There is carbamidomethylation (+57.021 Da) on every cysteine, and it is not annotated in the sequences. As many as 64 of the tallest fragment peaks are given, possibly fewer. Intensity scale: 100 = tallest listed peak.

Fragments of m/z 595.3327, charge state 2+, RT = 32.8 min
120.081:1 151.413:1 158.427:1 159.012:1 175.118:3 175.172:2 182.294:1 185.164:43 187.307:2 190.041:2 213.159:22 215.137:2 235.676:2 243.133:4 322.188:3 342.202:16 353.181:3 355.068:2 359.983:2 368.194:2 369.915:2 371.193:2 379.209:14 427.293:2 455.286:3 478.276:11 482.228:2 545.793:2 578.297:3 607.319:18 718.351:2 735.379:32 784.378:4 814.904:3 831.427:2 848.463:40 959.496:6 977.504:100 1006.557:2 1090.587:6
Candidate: VIELQEVGFR
Posterior probability: 0.99
Modifications: none | Formula: C54H88N14O16 | Theoretical neutral mass: 1188.6503 Da | Error: +0.5 ppm | Intensity explained: 92% | Backbone bonds with an ion: 9 of 9 | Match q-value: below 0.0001 | From protein: Putative ABC transporter ATP-binding protein YjjK (yjjK, A0A0D8FV61) | Residues the ladder does not order: none
Annotated peaks: imm F at 120.081, y1+ at 175.118, a2+ at 185.164, b2+ at 213.159, int. IE-CO at 215.137, int. IE at 243.133, y2+ at 322.188, b3+ at 342.202, int. ELQ-H2O at 353.181, y6++ at 368.194, int. ELQ at 371.193, y3+ at 379.209, a4+ at 427.293, b4+ at 455.286, y4+ at 478.276, y9++ at 545.793, y5+ at 607.319, y6-NH3+ at 718.351, y6+ at 735.379, y7-NH3+ at 831.427, y7+ at 848.463, y8-H2O+ at 959.496, y8+ at 977.504, y9+ at 1090.587

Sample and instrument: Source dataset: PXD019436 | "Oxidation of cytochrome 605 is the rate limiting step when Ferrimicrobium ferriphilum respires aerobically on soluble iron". Material from Ferrimicrobium acidiphilum DSM 19497 was analysed. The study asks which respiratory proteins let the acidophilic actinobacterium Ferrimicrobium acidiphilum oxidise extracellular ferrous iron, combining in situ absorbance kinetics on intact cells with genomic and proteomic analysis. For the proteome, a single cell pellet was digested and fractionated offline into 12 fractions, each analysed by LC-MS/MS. Cells lysed in 1% SDS with sonication, reduced with TCEP, alkylated with iodoacetamide, chloroform-methanol precipitated, trypsin digested, SepPak cleaned, basic reverse phase fractionated into 12 fractions; nano C18 LC on Orbitrap Fusion, DDA HCD. The sample: strain: DSM 19497; material: cells. Cleaved with trypsin. Note that the data were acquired on Orbitrap Fusion with HCD fragmentation.